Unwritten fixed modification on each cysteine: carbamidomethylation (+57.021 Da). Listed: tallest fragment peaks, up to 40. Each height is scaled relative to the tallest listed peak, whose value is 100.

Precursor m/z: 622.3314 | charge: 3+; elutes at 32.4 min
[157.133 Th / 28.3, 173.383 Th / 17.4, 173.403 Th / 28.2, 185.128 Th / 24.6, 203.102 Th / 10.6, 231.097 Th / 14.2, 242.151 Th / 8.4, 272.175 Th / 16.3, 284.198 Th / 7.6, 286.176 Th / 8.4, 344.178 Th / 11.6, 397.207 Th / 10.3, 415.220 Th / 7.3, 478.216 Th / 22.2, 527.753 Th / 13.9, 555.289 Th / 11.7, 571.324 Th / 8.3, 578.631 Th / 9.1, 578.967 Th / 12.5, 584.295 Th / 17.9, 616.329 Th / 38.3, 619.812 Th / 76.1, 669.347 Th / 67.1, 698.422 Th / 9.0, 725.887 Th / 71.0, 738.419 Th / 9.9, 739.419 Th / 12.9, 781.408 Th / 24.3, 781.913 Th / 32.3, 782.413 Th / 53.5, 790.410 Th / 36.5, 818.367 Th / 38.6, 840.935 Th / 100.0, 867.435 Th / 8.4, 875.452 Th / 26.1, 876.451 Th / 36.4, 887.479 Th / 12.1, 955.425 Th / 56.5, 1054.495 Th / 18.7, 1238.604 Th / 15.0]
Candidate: LATELVALVHGQEEAER
Reliability: high
Modified residues: none
Molecular formula: C80H133N23O28
Explained intensity: 68%
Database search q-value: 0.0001
Source protein: Tyrosine--tRNA ligase (tyrS1, A0A0D8FRA5)
Position in protein: 296-312
Protein's organism: Ferrimicrobium acidiphilum
Order taken from the database: G11-R17
Ion assignments: 157.133 -> a2, 185.128 -> b2, 203.102 -> TE-CO internal, 231.097 -> TE internal, 284.198 -> LVA internal, 286.176 -> b3, 397.207 -> b4-H2O, 415.220 -> b4, 478.216 -> y8++, 527.753 -> y9++, 584.295 -> y10++, 616.329 -> p-H2O+++, 619.812 -> y11++, 669.347 -> y12++, 725.887 -> y13++, 790.410 -> y14++, 818.367 -> y7, 840.935 -> y15++, 876.451 -> y16++, 955.425 -> y8, 1054.495 -> y9

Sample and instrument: This sample is of Ferrimicrobium acidiphilum DSM 19497 origin. The sample: run type: fraction series; strain: DSM 19497; material: cells; fraction: basic reverse phase fraction 11. Cleavage enzyme: trypsin. Fragmentation was carried out by HCD, with Orbitrap Fusion as the instrument.